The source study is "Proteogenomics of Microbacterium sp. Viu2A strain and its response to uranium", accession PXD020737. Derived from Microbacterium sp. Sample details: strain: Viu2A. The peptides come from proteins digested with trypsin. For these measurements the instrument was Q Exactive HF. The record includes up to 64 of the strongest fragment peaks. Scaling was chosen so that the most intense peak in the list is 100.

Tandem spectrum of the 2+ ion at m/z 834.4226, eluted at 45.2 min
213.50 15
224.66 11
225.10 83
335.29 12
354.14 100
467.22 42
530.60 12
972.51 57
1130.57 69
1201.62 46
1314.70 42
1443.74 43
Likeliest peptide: SHEIAGTPTVDINGTR - very likely
Molecular formula: C69H114N22O26
Calculated mass: 1666.8275 Da
Precursor mass error: +1.9 ppm
Intensity explained: 91%
Backbone bonds with an ion: 5 of 15
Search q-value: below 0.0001
Precursor neutral mass: 1666.831 Da
Interpreted peaks: 972.51: y9, 1130.57: y11, 1201.62: y12, 1314.70: y13, 1443.74: y14, 225.10: b2, 354.14: b3, 467.22: b4